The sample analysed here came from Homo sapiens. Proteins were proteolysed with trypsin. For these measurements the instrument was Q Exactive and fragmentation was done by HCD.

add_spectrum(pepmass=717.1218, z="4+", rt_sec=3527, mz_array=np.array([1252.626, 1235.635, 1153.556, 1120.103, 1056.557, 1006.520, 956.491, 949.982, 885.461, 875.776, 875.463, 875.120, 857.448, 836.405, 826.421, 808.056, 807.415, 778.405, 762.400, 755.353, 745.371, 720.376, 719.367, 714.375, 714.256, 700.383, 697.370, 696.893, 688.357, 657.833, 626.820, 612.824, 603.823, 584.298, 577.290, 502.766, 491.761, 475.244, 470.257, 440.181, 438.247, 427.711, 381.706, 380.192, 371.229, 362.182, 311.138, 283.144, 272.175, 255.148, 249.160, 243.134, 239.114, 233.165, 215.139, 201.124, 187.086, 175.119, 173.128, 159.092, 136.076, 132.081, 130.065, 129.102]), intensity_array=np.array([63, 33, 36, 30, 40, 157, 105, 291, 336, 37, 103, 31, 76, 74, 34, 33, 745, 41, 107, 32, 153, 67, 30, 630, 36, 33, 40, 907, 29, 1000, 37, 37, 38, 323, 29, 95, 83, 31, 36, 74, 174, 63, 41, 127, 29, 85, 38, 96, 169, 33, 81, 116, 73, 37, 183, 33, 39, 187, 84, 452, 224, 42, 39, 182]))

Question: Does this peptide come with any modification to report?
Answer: Yes, it carries carbamidomethylation on C5.

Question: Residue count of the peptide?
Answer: It has 23 residues.

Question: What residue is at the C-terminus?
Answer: Arginine, i.e. R.

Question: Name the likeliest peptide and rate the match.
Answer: EIHSC(+57.02)KVLEGVWIFYELPNYRGR
Conf.: secure

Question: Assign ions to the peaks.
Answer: 136.076 imm Y; 159.092 imm W; 175.119 y1; 215.139 a2; 243.134 b2; 283.144 int(FY-CO); 311.138 int(FY); 362.182 b3-H2O; 380.192 b3; 381.706 y6++; 427.711 b7++; 438.247 y7++; 440.181 int(FYE); 475.244 b8-H2O++; 502.766 y8++; 577.290 b10++; 584.298 y9++; 626.820 b11++; 657.833 y10++; 714.375 y11++; 745.371 y6-NH3; 755.353 b6; 762.400 y6; 807.415 y12++; 836.405 b7-H2O; 875.120 y21+++; 885.461 y14++; 949.982 y15++; 1006.520 y16++; 1120.103 y18++; 1153.556 b10; 1252.626 b11

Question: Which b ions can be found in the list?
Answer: b2, b3, b6, b7, b10 and b11.